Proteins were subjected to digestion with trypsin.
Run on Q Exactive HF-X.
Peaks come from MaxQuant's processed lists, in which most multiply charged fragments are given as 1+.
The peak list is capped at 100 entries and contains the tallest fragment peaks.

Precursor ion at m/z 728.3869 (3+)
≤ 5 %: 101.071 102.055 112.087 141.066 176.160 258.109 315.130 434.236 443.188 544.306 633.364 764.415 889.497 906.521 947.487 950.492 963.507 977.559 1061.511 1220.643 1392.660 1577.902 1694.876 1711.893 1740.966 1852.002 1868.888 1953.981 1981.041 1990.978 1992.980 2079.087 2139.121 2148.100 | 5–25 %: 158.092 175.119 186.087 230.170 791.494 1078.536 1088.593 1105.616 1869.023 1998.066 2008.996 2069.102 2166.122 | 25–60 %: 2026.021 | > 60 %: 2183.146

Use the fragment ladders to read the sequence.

Precursor m/z = 728.3869, charge = 3+, neutral mass = 2182.139 Da.

y-ion ladder, read starting at the C-terminus, from H2O plus a proton (19.018):
y1 175.119: +156.101 = R
y(n) 434.236: +259.117 = a gap that fits C(+57.02) + V, or M + Q (order open)
y(n) 791.494: +357.258 = K(+229.16)
y(n) 906.521: +115.027 = D
y(n) 977.559: +71.038 = A
y(n) 1105.616: +128.057 = Q
y(n) 1220.643: +115.027 = D
y(n) 1577.902: +357.259 = K(+229.16)
y(n) 1740.966: +163.064 = Y
y(n) 1869.023: +128.057 = Q
y(n) 1998.066: +129.043 = E
y(n) 2069.102: +71.036 = A
From the final y ion to the full peptide (MH+): 114.04 = N

b series, N-terminal end first, starting from the mass of a proton (1.007):
b2 186.087: +185.080 = a gap that fits A + N, or G + Q (order open)
b3 315.130: +129.043 = E
b4 443.188: +128.058 = Q
b6 963.507: +520.319 = a gap that fits K(+229.16) + Y (order open)
b7 1078.536: +115.029 = D
b(n) 1392.660: +314.124 = a gap that fits Q + W (order open)

From these steps alone: NAEQYK[TMT6plex]DQADK[TMT6plex][259.117 Da]R.

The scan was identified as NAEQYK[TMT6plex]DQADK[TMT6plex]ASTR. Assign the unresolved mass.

AST weighs 259.117, for the gap of 259.117.
Total: 2182.138 Da calculated, 2182.139 Da from the precursor.

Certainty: 0.99
Ions assigned: 175.119 is y1 | 434.236 is y4 | 791.494 is y5 | 906.521 is y6 | 977.559 is y7 | 1105.616 is y8 | 1220.643 is y9 | 1577.902 is y10 | 1740.966 is y11 | 1869.023 is y12 | 1998.066 is y13 | 2069.102 is y14 | 186.087 is b2 | 315.130 is b3 | 443.188 is b4 | 963.507 is b6 | 1078.536 is b7 | 1392.660 is b10 | 889.497 is y6-NH3 | 1088.593 is y8-NH3 | 544.306 is y8-H2O++ | 1852.002 is y12-NH3 | 1981.041 is y13-NH3 | 1061.511 is b7-NH3 | 158.092 is a2 | 2183.146 is p | 258.109 is EQ internal | 764.415 is QYK[TMT6plex]D internal | 101.071 is imm Q | 102.055 is imm E | 112.087 is imm R-NH3 | 230.170 is cleaved tag